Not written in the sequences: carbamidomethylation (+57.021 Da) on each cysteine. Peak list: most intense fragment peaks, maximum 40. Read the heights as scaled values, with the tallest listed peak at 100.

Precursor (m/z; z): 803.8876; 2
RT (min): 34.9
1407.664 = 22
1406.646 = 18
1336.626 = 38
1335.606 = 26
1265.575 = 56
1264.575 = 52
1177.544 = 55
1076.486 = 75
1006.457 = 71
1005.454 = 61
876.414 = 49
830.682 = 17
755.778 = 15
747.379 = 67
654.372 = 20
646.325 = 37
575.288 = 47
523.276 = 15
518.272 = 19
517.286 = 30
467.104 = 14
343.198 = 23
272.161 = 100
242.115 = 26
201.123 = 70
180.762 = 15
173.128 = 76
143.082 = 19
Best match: SLAASTAEETAGSAQGR [confident, 99%]
Modifications: none
Molecular formula: C63H107N21O28
Calculated monoisotopic mass: 1605.7594 Da
Matched intensity: 81%
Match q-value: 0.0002
Protein match: Laminin subunit beta-2 (LAMB2, P55268)
Location: 1678-1694
Measured neutral mass: 1605.761 Da
Order taken from the database: S1-L2, S13-R17
Fragment annotation: 272.161 is b3; 173.128 is a2; 1076.486 is y11; 1006.457 is y10 isotope; 201.123 is b2; 747.379 is y8; 1005.454 is y10; 1265.575 is y13 isotope; 1177.544 is y12; 1264.575 is y13; 876.414 is y9; 575.288 is y6; 646.325 is y7; 1335.606 is y14; 343.198 is b4; 518.272 is y5; 143.082 is int AA; 1406.646 is y15

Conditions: The sample was prepared from Homo sapiens. Kidney biopsies from children and adults with idiopathic nephrotic syndrome, classified as minimal change disease or focal segmental glomerulosclerosis across three age groups, were laser-microdissected into glomeruli and tubulointerstitium and analysed by label-free proteomics. The aim was to find proteomic patterns related to histological pattern and age. Conditions of this sample: material: laser-microdissected kidney biopsy tissue (FFPE); clinical group: idiopathic nephrotic syndrome. Protein cleavage by trypsin. The measurements used Orbitrap Exploris 480 as the mass spectrometer and HCD for fragmentation.